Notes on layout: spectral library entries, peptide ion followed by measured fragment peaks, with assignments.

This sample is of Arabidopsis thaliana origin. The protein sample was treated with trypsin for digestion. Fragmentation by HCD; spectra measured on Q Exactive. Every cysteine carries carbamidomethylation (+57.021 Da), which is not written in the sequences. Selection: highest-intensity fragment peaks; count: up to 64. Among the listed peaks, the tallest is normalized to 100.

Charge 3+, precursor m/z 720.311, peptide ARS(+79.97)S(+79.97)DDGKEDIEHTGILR
- 1221.38: 2 "b10"
- 1182.61: 3 "y10"
- 1136.51: 2
- 1053.57: 3 "y9"
- 1025.44: 2
- 977.31: 2 "b8"
- 938.55: 4 "y8"
- 902.42: 1
- 859.91: 2
- 833.91: 1 "y15-H3PO4++"
- 825.46: 10 "y7"
- 800.79: 3 "b13++"
- 799.40: 3 "y14++"
- 792.20: 5 "b6"
- 751.80: 3 "b13-H3PO4++"
- 751.25: 1 "b7-H3PO4"
- 741.88: 6 "y13++"
- 732.88: 2 "y13-H2O++"
- 732.26: 1 "b12++"
- 714.31: 16 "prec-H2O+++"
- 706.36: 7
- 704.50: 2
- 700.29: 1
- 696.42: 13 "y6"
- 694.22: 2 "b6-H3PO4"
- 693.65: 5
- 687.65: 100 "prec-H3PO4+++"
- 687.59: 2
- 684.37: 9 "y12++"
- 681.65: 12
- 677.17: 2 "b5"
- 676.31: 3
- 675.98: 2
- 673.31: 3
- 667.74: 2 "b11++"
- 661.00: 8
- 654.99: 49
- 653.74: 2
- 649.32: 6
- 648.99: 4
- 643.65: 1
- 640.98: 2
- 611.20: 6 "b10++"
- 604.75: 2
- 591.81: 3 "y10++"
- 582.80: 2 "y10-H2O++"
- 579.56: 1
- 579.19: 2 "b5-H3PO4"
- 562.21: 2 "b10-H3PO4++"
- 559.36: 9 "y5"
- 553.68: 2 "b9++"
- 527.29: 3 "y9++"
- 513.22: 2
- 469.77: 4 "y8++"
- 458.31: 6 "y4"
- 382.18: 1
- 348.71: 7 "y6++"
- 339.71: 1 "y6-H2O++"
- 228.15: 3 "b2"
- 226.25: 15
- 211.12: 2 "b2-NH3"
- 187.14: 2
- 186.12: 1 "internal-GK"
- 175.12: 5 "y1"
Certainty: 99%

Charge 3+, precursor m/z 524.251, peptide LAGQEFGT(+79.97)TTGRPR
- 827.45: 3 "y8-H3PO4"
- 810.42: 3
- 729.90: 3
- 729.33: 54 "y13++"
- 720.82: 3
- 719.39: 4
- 693.81: 91 "y12++"
- 689.35: 3
- 687.39: 2 "y6"
- 685.84: 4
- 685.31: 3
- 680.34: 57 "y13-H3PO4++"
- 676.80: 3
- 671.83: 7
- 671.34: 4
- 656.79: 6 "y11-NH3++"
- 653.83: 7
- 649.82: 2 "b13-H3PO4++"
- 644.82: 100 "y12-H3PO4++"
- 635.82: 11
- 634.32: 3
- 627.31: 5
- 616.31: 7 "y11-H3PO4++"
- 607.80: 6
- 601.27: 18 "y10++"
- 592.27: 16 "y10-H2O++"
- 552.28: 38 "y10-H3PO4++"
- 543.28: 12
- 536.75: 20 "y9++"
- 518.25: 2 "prec-H2O+++"
- 491.59: 20 "prec-H3PO4+++"
- 490.47: 3
- 487.76: 36 "y9-H3PO4++"
- 486.55: 4 "y13+++"
- 485.59: 3
- 485.29: 3 "y4"
- 478.76: 2
- 463.22: 8 "y8++"
- 429.74: 4
- 424.88: 4
- 424.54: 4
- 414.23: 15 "y8-H3PO4++"
- 405.21: 5
- 386.17: 3 "internal-AGQE"
- 385.72: 6 "y7-H3PO4++"
- 370.21: 4 "b4"
- 357.21: 3
- 344.20: 6 "y6++"
- 315.13: 3 "internal-GQE"
- 272.17: 11 "y2"
- 259.18: 5
- 257.12: 5 "internal-AGQ"
- 242.15: 4 "b3"
- 226.26: 7
- 226.24: 14
- 201.12: 3
- 187.07: 2
- 186.09: 14 "internal-GQ"
- 185.14: 3
- 185.13: 45 "b2"
- 175.12: 3 "y1"
- 169.06: 4
- 159.08: 2 "internal-TG"
- 157.13: 65 "a2"
Certainty: 95%

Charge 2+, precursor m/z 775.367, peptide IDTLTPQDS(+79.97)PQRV
- 1321.62: 3 "y11"
- 1220.57: 5 "y10"
- 1122.59: 2 "y10-H3PO4"
- 1107.48: 28 "y9"
- 1089.47: 3 "y9-H2O"
- 1009.50: 11 "y9-H3PO4"
- 1006.44: 100 "y8"
- 988.42: 3 "y8-H2O"
- 947.53: 7
- 926.47: 4
- 908.46: 42 "y8-H3PO4"
- 892.35: 2 "y7-NH3"
- 889.36: 3
- 781.32: 4 "y6"
- 766.36: 14 "prec-H2O++"
- 750.62: 2
- 727.39: 3
- 726.79: 19
- 726.38: 5 "prec-H3PO4++"
- 717.87: 4
- 717.38: 4
- 716.83: 3 "b12++"
- 707.82: 2 "b12-H2O++"
- 683.35: 3 "y6-H3PO4"
- 677.80: 23
- 669.29: 2
- 666.30: 6 "y5"
- 661.31: 4 "y11++"
- 653.84: 2
- 652.31: 3 "y11-H2O++"
- 645.80: 4
- 628.82: 6
- 568.32: 3 "y5-H3PO4"
- 554.24: 8 "y9++"
- 544.30: 18 "b5"
- 526.29: 19 "b5-H2O"
- 516.30: 4 "a5"
- 508.28: 6
- 505.26: 2 "y9-H3PO4++"
- 503.72: 18 "y8++"
- 499.30: 13 "y4"
- 498.29: 3
- 454.73: 4 "y8-H3PO4++"
- 443.25: 6 "b4"
- 431.21: 9 "internal-DTLT"
- 425.24: 8 "b4-H2O"
- 415.25: 5 "a4"
- 413.20: 17
- 397.24: 5
- 395.19: 3
- 330.17: 28 "b3"
- 316.19: 6 "internal-TLT"
- 312.16: 15 "b3-H2O"
- 298.18: 3 "internal-TLT-H2O"
- 286.14: 2
- 274.19: 4 "y2"
- 229.12: 12 "b2"
- 226.25: 11
- 217.08: 4 "internal-DT"
- 215.14: 9 "internal-TL"
- 201.12: 3 "a2"
- 197.13: 2 "internal-TL-H2O"
- 187.14: 7 "internal-TL-CO"
- 175.12: 2
Certainty: 99%